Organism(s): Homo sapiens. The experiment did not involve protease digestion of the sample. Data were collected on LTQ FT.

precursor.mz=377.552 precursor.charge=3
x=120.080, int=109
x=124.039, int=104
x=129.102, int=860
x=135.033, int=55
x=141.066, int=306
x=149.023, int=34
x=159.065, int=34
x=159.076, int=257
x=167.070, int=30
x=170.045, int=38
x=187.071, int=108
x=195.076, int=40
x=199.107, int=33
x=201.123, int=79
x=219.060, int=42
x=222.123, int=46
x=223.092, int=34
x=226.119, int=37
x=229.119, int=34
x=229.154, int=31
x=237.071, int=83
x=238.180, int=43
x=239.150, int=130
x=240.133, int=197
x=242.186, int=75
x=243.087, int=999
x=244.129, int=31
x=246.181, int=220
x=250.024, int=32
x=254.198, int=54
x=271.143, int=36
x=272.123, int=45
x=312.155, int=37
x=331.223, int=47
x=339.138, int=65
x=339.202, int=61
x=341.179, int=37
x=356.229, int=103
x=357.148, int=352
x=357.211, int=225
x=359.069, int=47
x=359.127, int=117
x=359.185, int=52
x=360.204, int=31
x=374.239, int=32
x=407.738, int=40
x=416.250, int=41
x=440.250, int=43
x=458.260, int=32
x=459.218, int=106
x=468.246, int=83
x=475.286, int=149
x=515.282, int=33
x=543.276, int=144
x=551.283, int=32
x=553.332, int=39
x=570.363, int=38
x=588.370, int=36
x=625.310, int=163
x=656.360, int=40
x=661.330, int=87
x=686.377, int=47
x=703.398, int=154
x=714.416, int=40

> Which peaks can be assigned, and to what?
246.181 [y2]; 374.239 [y3]; 475.286 [y4]; 588.370 [y5]; 703.398 [y6]; 416.250 [y7^2]; 187.071 [b2]; 543.276 [b5]; 656.360 [b6]; 229.154 [y2-NH3]; 356.229 [y3-H2O]; 357.211 [y3-NH3]; 458.260 [y4-NH3]; 570.363 [y5-H2O]; 686.377 [y6-NH3]; 407.738 [y7-NH3^2]; 159.076 [a2]; 515.282 [a5]

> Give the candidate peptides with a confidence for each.
GELKDLTQKV
Match probability: 0.99

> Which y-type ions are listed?
y2, y3, y4, y5, y6 and y7.

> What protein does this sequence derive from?
Small kinetochore-associated protein (KNSTRN, Q9Y448), residues 198 to 207.